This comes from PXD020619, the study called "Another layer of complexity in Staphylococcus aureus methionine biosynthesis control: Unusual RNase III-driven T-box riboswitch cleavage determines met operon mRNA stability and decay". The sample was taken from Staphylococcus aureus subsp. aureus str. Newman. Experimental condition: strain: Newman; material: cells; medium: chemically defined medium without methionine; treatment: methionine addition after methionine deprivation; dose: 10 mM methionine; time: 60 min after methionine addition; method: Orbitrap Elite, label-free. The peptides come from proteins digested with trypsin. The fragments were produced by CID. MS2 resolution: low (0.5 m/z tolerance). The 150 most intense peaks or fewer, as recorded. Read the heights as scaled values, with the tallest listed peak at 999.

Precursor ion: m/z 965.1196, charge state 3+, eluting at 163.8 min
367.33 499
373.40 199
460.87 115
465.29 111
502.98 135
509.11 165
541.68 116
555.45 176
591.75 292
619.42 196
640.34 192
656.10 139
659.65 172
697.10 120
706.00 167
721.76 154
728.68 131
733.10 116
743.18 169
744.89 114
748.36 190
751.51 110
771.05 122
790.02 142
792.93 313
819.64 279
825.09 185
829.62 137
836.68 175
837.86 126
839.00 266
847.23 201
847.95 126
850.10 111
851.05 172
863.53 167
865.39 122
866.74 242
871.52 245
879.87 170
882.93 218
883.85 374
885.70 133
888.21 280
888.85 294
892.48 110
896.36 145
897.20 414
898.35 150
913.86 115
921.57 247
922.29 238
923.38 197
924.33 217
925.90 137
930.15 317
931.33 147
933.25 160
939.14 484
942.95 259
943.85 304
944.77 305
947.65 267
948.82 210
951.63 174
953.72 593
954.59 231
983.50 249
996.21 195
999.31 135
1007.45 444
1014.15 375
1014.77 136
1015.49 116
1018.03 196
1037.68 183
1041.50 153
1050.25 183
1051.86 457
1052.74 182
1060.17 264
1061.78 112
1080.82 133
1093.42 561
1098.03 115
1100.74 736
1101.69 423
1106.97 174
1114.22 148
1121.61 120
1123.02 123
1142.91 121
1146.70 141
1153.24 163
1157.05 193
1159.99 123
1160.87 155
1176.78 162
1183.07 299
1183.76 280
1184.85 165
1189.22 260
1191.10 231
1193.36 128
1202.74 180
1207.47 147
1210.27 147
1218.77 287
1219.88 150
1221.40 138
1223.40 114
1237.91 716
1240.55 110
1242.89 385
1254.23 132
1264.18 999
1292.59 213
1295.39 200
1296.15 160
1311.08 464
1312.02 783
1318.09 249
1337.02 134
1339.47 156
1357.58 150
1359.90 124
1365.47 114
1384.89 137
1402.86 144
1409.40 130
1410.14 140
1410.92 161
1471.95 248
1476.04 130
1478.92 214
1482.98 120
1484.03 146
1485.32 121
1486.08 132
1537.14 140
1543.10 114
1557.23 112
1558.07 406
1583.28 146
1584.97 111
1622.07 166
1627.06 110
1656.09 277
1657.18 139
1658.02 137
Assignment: unknown